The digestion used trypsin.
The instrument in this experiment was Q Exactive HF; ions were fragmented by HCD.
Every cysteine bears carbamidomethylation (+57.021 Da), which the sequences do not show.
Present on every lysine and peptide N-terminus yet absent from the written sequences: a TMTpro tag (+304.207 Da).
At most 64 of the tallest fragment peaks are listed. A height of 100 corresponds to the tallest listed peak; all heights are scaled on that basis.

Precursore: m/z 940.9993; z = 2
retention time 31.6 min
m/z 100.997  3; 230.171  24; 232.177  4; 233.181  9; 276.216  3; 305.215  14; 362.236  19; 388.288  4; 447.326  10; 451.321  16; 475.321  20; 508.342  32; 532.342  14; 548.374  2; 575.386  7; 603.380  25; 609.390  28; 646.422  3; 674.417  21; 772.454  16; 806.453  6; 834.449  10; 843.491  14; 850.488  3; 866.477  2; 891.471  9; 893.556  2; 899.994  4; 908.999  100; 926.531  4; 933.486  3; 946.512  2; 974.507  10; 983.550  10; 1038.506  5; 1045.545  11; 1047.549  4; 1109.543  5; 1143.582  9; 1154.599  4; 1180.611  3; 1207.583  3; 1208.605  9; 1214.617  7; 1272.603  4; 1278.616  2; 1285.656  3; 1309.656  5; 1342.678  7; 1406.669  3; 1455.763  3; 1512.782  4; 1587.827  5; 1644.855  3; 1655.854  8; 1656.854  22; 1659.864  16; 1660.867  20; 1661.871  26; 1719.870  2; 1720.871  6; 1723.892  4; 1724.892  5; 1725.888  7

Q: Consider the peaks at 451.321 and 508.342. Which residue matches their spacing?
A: The gap comes to 57.021. The residue that fits is glycine (G), residue mass 57.021.

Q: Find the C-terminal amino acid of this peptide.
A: K = lysine.

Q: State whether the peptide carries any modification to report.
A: Yes. To report: oxidation on M8.

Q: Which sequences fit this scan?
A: GLGAACGM(ox)AYTGK (high)

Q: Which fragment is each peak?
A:
intact tag	305.215
b1+	362.236
a2+	447.326
y1+	451.321
b2+	475.321
y2+	508.342
b3+	532.342
a4+	575.386
b4+	603.380
y3+	609.390
a5+	646.422
b5+	674.417
y4+	772.454
a6+	806.453
b6+	834.449
y5+	843.491
b7+	891.471
parent-CH4SO++	908.999
y6-CH4SO+	926.531
b8-CH4SO+	974.507
y7-CH4SO+	983.550
b8+	1038.506
b9-CH4SO+	1045.545
y7+	1047.549
b9+	1109.543
y8-CH4SO+	1143.582
y8+	1207.583
b10-CH4SO+	1208.605
y9-CH4SO+	1214.617
b10+	1272.603
y9+	1278.616
y10-CH4SO+	1285.656
b11-CH4SO+	1309.656
y11-CH4SO+	1342.678
y11+	1406.669
y12-CH4SO+	1455.763

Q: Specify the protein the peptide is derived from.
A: Transketolase (TKT, P29401), residues 128 to 140.

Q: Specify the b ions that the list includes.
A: b1, b2, b3, b4, b5, b6, b7, b8, b9 and b10.

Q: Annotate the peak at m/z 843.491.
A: Peak m/z 843.491 -> y5+: the last 5 residues (AYTGK), charge 1+.

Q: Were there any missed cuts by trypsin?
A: There are none.